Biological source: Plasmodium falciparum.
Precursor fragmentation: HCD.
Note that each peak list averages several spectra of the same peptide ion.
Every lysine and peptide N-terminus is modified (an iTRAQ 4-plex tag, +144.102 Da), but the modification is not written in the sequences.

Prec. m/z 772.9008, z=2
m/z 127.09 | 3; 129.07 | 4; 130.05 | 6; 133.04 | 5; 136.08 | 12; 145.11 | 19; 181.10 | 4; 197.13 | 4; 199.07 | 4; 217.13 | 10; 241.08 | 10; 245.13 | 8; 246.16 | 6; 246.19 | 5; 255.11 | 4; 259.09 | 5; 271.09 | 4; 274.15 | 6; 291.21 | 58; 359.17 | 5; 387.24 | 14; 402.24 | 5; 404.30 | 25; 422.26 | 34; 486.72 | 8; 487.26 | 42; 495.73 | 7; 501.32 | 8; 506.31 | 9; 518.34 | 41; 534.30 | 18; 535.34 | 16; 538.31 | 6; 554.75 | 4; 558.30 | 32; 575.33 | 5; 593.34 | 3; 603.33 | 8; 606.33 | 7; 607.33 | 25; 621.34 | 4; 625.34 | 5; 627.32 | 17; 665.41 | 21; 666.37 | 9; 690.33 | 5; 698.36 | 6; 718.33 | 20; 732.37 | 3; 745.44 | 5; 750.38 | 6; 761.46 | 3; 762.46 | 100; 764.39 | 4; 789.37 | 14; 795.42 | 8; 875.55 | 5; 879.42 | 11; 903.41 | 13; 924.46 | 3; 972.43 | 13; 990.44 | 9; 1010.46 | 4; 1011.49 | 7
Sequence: ELFSEEMIMK
Reliability: high, 99%
Elemental formula: C63[13C]6H113N13[15N]2O20S2; Theoretical neutral mass: 1543.7870 Da; Matched intensity: 33%; Order not fixed by the main ion series: none
Annotation: 145.11 intact tag; 246.16 a1; 274.15 b1; 291.21 y1; 387.24 b2; 422.26 y2; 506.31 a3; 534.30 b3; 535.34 y3; 593.34 a4; 603.33 b4-H2O; 621.34 b4; 627.32 y9-H2O++; 732.37 b5-H2O; 750.38 b5; 764.39 prec-NH3++; 795.42 y5; 879.42 b6; 924.46 y6; 1010.46 b7; 1011.49 y7